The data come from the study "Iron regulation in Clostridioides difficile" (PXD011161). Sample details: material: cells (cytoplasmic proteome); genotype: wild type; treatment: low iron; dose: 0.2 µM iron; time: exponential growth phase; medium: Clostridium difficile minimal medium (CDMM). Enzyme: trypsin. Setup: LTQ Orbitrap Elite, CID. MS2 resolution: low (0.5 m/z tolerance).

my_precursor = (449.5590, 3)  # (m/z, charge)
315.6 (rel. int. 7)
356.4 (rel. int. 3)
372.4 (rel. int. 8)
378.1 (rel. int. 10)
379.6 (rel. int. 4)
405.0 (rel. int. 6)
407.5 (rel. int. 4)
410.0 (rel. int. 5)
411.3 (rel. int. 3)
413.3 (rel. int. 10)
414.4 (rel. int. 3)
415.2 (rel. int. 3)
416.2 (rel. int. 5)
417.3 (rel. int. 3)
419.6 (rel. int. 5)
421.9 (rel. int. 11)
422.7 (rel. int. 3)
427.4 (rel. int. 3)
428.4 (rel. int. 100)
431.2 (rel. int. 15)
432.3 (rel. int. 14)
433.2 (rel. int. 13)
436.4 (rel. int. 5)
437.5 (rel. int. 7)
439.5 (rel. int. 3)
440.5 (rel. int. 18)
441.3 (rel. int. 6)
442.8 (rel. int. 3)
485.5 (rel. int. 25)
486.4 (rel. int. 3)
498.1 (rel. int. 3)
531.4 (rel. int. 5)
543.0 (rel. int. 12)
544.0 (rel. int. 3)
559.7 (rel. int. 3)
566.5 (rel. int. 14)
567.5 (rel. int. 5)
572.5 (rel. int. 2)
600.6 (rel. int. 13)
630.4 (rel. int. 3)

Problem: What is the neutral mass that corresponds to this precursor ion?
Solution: Multiplying (m/z − 1.00728) by 3 gives a neutral mass of 1345.655 Da.

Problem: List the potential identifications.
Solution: M[Oxidation]DDPELVDRLK [99%]

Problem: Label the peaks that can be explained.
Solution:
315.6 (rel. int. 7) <unknown>
356.4 (rel. int. 3) <unknown>
372.4 (rel. int. 8) <unknown>
378.1 (rel. int. 10) <b3>
379.6 (rel. int. 4) <unknown>
405.0 (rel. int. 6) <unknown>
407.5 (rel. int. 4) <unknown>
410.0 (rel. int. 5) <unknown>
411.3 (rel. int. 3) <unknown>
413.3 (rel. int. 10) <unknown>
414.4 (rel. int. 3) <unknown>
415.2 (rel. int. 3) <unknown>
416.2 (rel. int. 5) <y3>
417.3 (rel. int. 3) <unknown>
419.6 (rel. int. 5) <unknown>
421.9 (rel. int. 11) <unknown>
422.7 (rel. int. 3) <unknown>
427.4 (rel. int. 3) <unknown>
428.4 (rel. int. 100) <unknown>
431.2 (rel. int. 15) <unknown>
432.3 (rel. int. 14) <unknown>
433.2 (rel. int. 13) <unknown>
436.4 (rel. int. 5) <unknown>
437.5 (rel. int. 7) <unknown>
439.5 (rel. int. 3) <unknown>
440.5 (rel. int. 18) <unknown>
441.3 (rel. int. 6) <unknown>
442.8 (rel. int. 3) <unknown>
485.5 (rel. int. 25) <y8²⁺>
486.4 (rel. int. 3) <unknown>
498.1 (rel. int. 3) <unknown>
531.4 (rel. int. 5) <y4>
543.0 (rel. int. 12) <y9²⁺>
544.0 (rel. int. 3) <unknown>
559.7 (rel. int. 3) <unknown>
566.5 (rel. int. 14) <unknown>
567.5 (rel. int. 5) <unknown>
572.5 (rel. int. 2) <unknown>
600.6 (rel. int. 13) <y10²⁺>
630.4 (rel. int. 3) <y5>